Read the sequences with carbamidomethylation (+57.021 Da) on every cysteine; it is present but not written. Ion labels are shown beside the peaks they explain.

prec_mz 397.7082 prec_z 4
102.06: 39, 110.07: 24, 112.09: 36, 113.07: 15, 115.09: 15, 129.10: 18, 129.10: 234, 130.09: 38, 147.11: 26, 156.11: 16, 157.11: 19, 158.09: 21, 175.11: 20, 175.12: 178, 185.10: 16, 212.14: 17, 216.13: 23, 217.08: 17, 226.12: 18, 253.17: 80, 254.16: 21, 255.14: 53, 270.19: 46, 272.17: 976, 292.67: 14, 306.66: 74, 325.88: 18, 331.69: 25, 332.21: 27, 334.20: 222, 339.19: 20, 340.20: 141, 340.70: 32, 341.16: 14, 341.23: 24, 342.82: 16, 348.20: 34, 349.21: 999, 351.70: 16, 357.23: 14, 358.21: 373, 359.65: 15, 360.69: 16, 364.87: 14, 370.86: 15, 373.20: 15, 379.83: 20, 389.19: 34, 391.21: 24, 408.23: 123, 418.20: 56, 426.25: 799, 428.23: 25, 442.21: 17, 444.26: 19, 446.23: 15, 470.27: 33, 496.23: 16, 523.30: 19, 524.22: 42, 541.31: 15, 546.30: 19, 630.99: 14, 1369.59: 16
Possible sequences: no confident match
Observed mass: 1586.804 Da

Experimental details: Biological source: Homo sapiens. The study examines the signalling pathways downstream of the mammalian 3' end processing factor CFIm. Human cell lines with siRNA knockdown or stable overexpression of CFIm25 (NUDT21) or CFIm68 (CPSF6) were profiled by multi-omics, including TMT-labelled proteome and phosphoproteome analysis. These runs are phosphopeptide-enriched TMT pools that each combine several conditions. Spectra from Q Exactive HF.